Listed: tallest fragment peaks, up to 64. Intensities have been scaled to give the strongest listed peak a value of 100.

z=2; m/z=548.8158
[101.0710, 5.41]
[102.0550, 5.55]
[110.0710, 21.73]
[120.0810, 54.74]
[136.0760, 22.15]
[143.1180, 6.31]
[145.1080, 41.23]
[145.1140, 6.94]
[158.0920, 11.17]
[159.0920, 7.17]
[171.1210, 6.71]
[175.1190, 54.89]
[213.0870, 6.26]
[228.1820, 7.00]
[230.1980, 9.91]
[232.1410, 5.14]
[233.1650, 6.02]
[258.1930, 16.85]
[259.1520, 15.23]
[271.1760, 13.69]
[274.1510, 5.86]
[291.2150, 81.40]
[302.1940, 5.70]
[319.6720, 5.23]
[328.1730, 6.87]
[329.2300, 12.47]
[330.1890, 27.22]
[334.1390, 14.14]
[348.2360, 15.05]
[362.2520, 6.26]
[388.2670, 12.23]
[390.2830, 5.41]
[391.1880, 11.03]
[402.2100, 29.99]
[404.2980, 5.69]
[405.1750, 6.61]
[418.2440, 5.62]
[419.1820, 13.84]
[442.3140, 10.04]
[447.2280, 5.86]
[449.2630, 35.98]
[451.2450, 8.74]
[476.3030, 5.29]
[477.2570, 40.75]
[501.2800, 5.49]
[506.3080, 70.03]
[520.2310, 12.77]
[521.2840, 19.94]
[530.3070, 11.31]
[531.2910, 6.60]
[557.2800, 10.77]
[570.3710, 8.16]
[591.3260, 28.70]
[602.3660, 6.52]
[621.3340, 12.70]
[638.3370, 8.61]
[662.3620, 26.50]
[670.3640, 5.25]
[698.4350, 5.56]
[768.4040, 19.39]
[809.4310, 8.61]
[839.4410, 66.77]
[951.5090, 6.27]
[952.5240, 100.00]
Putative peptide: (itraq4)-LAFDAFLR - 0.99
PTMs: an iTRAQ 4-plex tag on the N-terminus
Calculated monoisotopic mass: 1095.6199 Da
Cleavages seen: 7 of 7
Protein match: Dynein axonemal heavy chain 12 (Dnah12, Q3V0Q1)
Residues: 1787-1794
Taxon: Mus musculus
Measured neutral mass: 1095.617 Da
Residues whose order the peaks leave open: none
Peak assignments:
y(1): 175.12
y(4): 506.31
y(5): 621.33
y(6): 768.40
y(7): 839.44
b(1): 258.19
b(2): 329.23
b(3): 476.30
b(4): 591.33
b(5): 662.36
b(6): 809.43
y(1)-NH3: 158.09
y(2)-NH3: 271.18
y(3)-NH3: 418.24
a(1): 230.20
internal AFD: 334.14
internal AFDA: 405.18
imm F: 120.08
cleaved tag: 145.11

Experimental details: Sample from Mus musculus. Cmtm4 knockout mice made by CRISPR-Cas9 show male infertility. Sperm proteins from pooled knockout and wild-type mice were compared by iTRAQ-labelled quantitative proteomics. The sample: material: sperm; itraq mix: Cmtm4 knockout and wild type. The proteins were cleaved with trypsin. Instrument | Q Exactive.